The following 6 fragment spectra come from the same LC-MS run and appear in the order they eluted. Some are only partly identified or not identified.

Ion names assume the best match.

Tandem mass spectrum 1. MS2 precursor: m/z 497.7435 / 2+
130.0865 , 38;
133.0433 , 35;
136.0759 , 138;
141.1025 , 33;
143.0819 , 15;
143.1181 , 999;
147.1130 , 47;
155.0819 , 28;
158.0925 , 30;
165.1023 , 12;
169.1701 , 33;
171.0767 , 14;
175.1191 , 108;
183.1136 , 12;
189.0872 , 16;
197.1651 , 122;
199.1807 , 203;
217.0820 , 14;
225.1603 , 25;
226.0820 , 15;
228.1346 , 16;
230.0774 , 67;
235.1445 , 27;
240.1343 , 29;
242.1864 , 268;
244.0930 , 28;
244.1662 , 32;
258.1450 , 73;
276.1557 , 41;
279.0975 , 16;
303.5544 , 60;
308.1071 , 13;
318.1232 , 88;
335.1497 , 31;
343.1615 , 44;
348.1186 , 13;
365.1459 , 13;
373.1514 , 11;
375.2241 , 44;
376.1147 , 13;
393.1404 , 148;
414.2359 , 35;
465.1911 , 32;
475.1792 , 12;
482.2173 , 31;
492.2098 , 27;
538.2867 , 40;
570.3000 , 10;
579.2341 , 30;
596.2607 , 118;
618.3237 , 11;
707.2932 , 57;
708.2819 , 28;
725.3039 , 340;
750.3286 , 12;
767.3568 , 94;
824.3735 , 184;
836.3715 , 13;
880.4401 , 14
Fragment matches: 175.1191 = y(1) +R, 335.1497 = y(2) +C[+57.0215], 482.2173 = y(3) +F, 596.2607 = y(4) +N, 725.3039 = y(5) +E, 824.3735 = y(6) +V, 158.0925 = y(1)-NH3, 318.1232 = y(2)-NH3, 465.1911 = y(3)-NH3, 579.2341 = y(4)-NH3, 707.2932 = y(5)-H2O, 708.2819 = y(5)-NH3, 143.1181 = a(1), 242.1864 = a(2), 226.0820 = internal-EN-H2O, 244.0930 = internal-EN, 308.1071 = internal-FC[+57.0215], 343.1615 = internal-VEN, 133.0433 = immonium C(cam)
Possible peptides: {"[+57.0215]-LVENFC[+57.0215]R": 0.90}
Modified residues: carbamidomethylation on the N-terminus and carbamidomethylation on C6
Elemental formula: C42H67N13O13S

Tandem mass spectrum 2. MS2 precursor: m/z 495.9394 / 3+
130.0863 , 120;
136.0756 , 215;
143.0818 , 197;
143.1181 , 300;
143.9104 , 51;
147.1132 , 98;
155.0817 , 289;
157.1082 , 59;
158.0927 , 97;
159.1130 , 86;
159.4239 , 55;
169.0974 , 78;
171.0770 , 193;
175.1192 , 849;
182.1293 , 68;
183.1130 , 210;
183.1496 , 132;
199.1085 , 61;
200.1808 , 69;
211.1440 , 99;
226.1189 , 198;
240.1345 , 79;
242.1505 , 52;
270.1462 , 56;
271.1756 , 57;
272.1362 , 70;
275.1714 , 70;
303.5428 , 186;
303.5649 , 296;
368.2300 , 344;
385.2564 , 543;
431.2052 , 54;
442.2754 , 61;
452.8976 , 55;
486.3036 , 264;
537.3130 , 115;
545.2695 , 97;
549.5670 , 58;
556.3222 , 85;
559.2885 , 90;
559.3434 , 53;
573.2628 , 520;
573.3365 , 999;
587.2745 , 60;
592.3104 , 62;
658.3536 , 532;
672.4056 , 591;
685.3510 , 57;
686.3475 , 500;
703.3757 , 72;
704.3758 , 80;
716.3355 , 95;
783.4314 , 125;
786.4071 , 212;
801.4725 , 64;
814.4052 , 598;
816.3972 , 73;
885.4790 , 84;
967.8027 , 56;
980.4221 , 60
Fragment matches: 175.1192 = y(1) +R, 385.2564 = y(3) +PL, 486.3036 = y(4) +T, 573.3365 = y(5) +S, 672.4056 = y(6) +V, 573.2628 = b(5), 686.3475 = b(6) +L, 814.4052 = b(7) +Q, 157.1082 = y(1)-H2O, 158.0927 = y(1)-NH3, 271.1756 = y(2)-NH3, 368.2300 = y(3)-NH3, 783.4314 = y(7)-NH3, 545.2695 = a(5), 658.3536 = a(6), 786.4071 = a(7), 183.1496 = internal-PL-CO, 199.1085 = internal-TP, 211.1440 = internal-PL, 242.1505 = internal-LQ, 272.1362 = internal-N[+0.9840]R
Possible peptides: {"VN[+0.9840]RDSLQVSTPLR": 0.90}
Modified residues: deamidation on N2
Elemental formula: C62H108N20O22

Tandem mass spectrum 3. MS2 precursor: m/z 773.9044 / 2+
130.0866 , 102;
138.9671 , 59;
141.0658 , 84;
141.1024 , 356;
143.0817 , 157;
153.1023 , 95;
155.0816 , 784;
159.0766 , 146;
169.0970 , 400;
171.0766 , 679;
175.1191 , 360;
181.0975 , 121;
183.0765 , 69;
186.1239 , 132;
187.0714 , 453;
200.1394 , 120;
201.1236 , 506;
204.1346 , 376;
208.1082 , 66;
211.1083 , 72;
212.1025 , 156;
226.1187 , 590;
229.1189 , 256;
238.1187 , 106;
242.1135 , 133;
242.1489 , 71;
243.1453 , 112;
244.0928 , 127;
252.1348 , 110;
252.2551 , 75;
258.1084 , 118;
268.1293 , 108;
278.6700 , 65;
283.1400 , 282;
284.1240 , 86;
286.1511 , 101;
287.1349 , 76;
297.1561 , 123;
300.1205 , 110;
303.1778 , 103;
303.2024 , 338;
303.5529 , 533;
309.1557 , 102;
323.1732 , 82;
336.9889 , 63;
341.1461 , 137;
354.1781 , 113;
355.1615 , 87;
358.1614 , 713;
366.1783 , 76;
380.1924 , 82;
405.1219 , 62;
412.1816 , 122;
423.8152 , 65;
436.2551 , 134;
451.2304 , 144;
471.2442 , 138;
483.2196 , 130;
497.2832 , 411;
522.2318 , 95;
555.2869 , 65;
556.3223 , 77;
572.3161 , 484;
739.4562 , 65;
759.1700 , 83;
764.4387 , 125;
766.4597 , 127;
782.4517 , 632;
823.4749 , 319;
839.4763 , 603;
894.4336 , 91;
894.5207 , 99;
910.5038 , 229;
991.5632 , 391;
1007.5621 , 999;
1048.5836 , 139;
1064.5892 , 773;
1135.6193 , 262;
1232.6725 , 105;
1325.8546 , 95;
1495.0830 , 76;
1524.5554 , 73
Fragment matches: 175.1191 = y(1) +R, 303.1778 = y(3) +GA, 572.3161 = y(6) +GP[+15.9949]V, 782.4517 = y(8) +PI, 839.4763 = y(9) +G, 910.5038 = y(10) +A, 1007.5621 = y(11) +P, 1064.5892 = y(12) +G, 1135.6193 = y(13) +A, 1232.6725 = y(14) +P, 187.0714 = b(2) +GE, 258.1084 = b(3) +A, 412.1816 = b(5) +GP, 483.2196 = b(6) +A, 286.1511 = y(3)-NH3, 555.2869 = y(6)-NH3, 522.2318 = b(7)-H2O, 159.0766 = a(2), 226.1187 = internal-AGP, 283.1400 = internal-GPAG, 297.1561 = internal-AGPA, 323.1732 = internal-PAGP, 355.1615 = internal-EAGP, 436.2551 = internal-PAGPI, 451.2304 = internal-PAGPAG
Possible peptides: {"GEAGPAGPAGPIGP[+15.9949]VGAR": 0.70}

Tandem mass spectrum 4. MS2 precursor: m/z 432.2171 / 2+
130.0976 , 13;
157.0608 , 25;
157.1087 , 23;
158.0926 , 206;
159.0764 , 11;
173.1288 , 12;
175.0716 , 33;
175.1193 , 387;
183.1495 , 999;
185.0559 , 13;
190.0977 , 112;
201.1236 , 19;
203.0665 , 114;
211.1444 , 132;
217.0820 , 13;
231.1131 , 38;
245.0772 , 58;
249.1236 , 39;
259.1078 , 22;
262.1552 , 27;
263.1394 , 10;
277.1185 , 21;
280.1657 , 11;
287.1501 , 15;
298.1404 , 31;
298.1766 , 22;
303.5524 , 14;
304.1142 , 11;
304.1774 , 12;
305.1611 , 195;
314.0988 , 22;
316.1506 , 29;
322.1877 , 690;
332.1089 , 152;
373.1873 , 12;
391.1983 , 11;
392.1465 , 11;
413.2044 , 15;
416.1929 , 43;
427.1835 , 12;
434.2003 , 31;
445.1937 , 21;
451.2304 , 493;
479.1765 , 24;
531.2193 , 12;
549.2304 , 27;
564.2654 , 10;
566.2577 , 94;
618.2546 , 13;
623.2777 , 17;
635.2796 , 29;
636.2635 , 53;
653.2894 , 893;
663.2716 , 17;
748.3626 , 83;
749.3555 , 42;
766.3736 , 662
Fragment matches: 175.1193 = y(1) +R, 322.1877 = y(2) +F, 451.2304 = y(3) +E, 566.2577 = y(4) +D, 653.2894 = y(5) +S, 766.3736 = y(6) +L, 211.1444 = b(2) +PL, 298.1766 = b(3) +S, 413.2044 = b(4) +D, 157.1087 = y(1)-H2O, 158.0926 = y(1)-NH3, 304.1774 = y(2)-H2O, 305.1611 = y(2)-NH3, 434.2003 = y(3)-NH3, 549.2304 = y(4)-NH3, 635.2796 = y(5)-H2O, 636.2635 = y(5)-NH3, 748.3626 = y(6)-H2O, 280.1657 = b(3)-H2O, 183.1495 = a(2), 173.1288 = internal-LS-CO, 175.0716 = internal-SD-CO, 185.0559 = internal-SD-H2O, 201.1236 = internal-LS, 203.0665 = internal-SD, 217.0820 = internal-DE-CO, 245.0772 = internal-DE, 249.1236 = internal-EF-CO, 259.1078 = internal-EF-H2O, 277.1185 = internal-EF, 298.1404 = internal-LSD-H2O, 314.0988 = internal-SDE-H2O, 316.1506 = internal-LSD, 332.1089 = internal-SDE, 392.1465 = internal-DEF, 445.1937 = internal-LSDE, 479.1765 = internal-SDEF
Possible peptides: {"PLSDEFR": 0.99}
Modified residues: none
Elemental formula: C38H58N10O13

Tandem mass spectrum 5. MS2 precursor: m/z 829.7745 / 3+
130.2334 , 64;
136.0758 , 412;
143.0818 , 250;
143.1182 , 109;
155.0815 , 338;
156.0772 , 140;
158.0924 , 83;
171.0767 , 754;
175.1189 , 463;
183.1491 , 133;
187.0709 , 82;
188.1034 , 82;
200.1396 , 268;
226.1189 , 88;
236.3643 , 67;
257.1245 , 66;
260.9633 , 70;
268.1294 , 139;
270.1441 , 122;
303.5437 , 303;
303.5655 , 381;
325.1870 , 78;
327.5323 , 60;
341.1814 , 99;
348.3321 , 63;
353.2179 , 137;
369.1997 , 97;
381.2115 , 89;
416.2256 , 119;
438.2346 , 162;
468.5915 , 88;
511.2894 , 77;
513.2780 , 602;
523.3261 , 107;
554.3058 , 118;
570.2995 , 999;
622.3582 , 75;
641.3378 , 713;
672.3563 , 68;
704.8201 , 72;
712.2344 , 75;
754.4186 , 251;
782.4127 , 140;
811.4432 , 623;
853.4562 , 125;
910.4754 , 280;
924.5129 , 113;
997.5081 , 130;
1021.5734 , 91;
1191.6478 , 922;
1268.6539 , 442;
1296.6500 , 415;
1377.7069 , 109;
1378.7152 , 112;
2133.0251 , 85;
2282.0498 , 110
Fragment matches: 175.1189 = y(1) +R, 416.2256 = y(4) +P[+15.9949]GA, 570.2995 = y(6) +GP, 641.3378 = y(7) +A, 754.4186 = y(8) +I, 811.4432 = y(9) +G, 924.5129 = y(10) +L, 1021.5734 = y(11) +P, 511.2894 = y(11)²⁺, 1191.6478 = y(13) +P[+15.9949]G, 1377.7069 = y(15) +GE, 187.0709 = b(2) +GE, 513.2780 = b(5) +RGL, 782.4127 = b(8) +P[+15.9949]GV, 853.4562 = b(9) +A, 910.4754 = b(10) +G, 997.5081 = b(11) +S, 1296.6500 = b(14) +LGE, 158.0924 = y(1)-NH3, 369.1997 = y(8)-NH3²⁺, 1268.6539 = a(14), 143.0818 = internal-P[+15.9949]G-CO, 155.0815 = internal-GP, 171.0767 = internal-P[+15.9949]G, 226.1189 = internal-AGP, 268.1294 = internal-P[+15.9949]GP, 270.1441 = internal-P[+15.9949]GV, 325.1870 = internal-GPLG, 341.1814 = internal-GLP[+15.9949]G, 381.2115 = internal-P[+15.9949]GPL, 438.2346 = internal-P[+15.9949]GPLG, 1378.7152 = y(15) M+1
Possible peptides: {"GERGLP[+15.9949]GVAGSLGEP[+15.9949]GPLGIAGPP[+15.9949]GAR": 0.65}

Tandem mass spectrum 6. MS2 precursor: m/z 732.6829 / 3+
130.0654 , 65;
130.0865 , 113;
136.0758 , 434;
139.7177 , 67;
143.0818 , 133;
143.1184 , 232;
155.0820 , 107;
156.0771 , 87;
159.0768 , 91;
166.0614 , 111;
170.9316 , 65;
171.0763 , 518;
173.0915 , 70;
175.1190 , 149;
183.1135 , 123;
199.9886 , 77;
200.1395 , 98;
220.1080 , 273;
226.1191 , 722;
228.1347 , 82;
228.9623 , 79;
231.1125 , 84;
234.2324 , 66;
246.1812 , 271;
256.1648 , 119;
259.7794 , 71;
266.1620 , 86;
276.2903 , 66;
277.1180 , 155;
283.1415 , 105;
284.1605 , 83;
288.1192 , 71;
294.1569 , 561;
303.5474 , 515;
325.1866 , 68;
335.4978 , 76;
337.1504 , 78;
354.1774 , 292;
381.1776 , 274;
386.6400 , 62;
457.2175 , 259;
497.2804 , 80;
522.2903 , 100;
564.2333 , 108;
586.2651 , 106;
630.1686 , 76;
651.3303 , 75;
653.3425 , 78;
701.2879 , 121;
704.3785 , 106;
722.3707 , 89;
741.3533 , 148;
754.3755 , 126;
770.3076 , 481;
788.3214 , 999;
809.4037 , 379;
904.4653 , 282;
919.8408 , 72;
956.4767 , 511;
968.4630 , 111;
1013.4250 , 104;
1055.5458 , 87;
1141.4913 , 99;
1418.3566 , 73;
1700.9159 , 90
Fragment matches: 246.1812 = y(2) +VK, 522.2903 = y(4) +FE, 651.3303 = y(5) +E, 722.3707 = y(6) +A, 809.4037 = y(7) +S, 956.4767 = y(8) +F, 1055.5458 = y(9) +V, 294.1569 = b(2) +[+57.0215]-VH, 457.2175 = b(3) +Y, 586.2651 = b(4) +E, 701.2879 = b(5) +D, 788.3214 = b(6) +S, 1013.4250 = b(8) +PQ, 1141.4913 = b(9) +Q, 130.0865 = y(1)-NH3, 220.1080 = b(3)-H2O²⁺, 770.3076 = b(6)-H2O, 266.1620 = a(2), 159.0768 = internal-SA, 200.1395 = internal-QV-CO, 226.1191 = internal-PQ, 228.1347 = internal-QV, 277.1180 = internal-EF, 288.1192 = internal-SAE, 354.1774 = internal-PQQ, 136.0758 = immonium Y
Possible peptides: {"[+57.0215]-VHYEDSPQQVFSAEFEVK": 0.55, "VH[+57.0215]YEDSPQQVFSAEFEVK": 0.15}
The peaks do not settle the modification site.

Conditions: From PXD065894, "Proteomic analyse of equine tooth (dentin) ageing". Organism(s): Equus caballus. Sample conditions: material: dentin. Proteolysis was carried out with trypsin. Instrument | Q Exactive HF.